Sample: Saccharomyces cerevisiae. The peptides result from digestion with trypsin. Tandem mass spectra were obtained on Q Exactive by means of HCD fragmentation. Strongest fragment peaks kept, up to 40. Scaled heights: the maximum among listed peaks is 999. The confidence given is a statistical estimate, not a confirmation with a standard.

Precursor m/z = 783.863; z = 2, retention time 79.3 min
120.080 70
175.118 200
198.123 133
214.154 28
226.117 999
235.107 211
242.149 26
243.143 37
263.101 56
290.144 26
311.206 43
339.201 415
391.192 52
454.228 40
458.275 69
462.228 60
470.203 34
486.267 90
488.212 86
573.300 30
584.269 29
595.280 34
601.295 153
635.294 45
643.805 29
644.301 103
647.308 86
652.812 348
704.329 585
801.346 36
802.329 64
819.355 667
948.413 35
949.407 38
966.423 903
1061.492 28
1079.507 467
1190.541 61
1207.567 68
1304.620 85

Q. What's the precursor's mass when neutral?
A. (m/z − 1.00728) × 2 = 1565.711 Da.

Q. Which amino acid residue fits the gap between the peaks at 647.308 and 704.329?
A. The gap amounts to 57.021; the matching residue is glycine (G) at residue mass 57.021.

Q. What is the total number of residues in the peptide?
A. Residue count: 14.

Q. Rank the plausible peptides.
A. DFPQLFN[+0.9840]GGQATDR, probability 99%

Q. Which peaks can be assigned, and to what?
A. 120.08 imm. F, 175.12 y1, 198.12 internal PQ-CO, 214.15 internal QL-CO, 226.12 internal PQ, 235.11 a2, 242.15 internal QL, 263.10 b2, 290.14 y2, 339.20 internal PQL, 391.19 y3, 462.23 y4, 470.20 b4-H2O, 486.27 internal FPQL, 488.21 b4, 573.30 a5, 584.27 b5-NH3, 595.28 y11-H2O++, 601.30 b5, 643.81 y12-H2O++, 644.30 y12-NH3++, 647.31 y6, 652.81 y12++, 704.33 y7, 801.35 y8-H2O, 802.33 y8-NH3, 819.36 y8, 948.41 y9-H2O, 966.42 y9, 1061.49 y10-H2O, 1079.51 y10, 1190.54 y11-NH3, 1207.57 y11, 1304.62 y12

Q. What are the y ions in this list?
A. y1, y2, y3, y4, y6, y7, y8, y9, y10, y11 and y12.

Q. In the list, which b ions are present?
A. b2, b4 and b5.

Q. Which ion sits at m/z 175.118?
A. Peak at m/z 175.118, assigned y1: the last residue (R), charge 1+.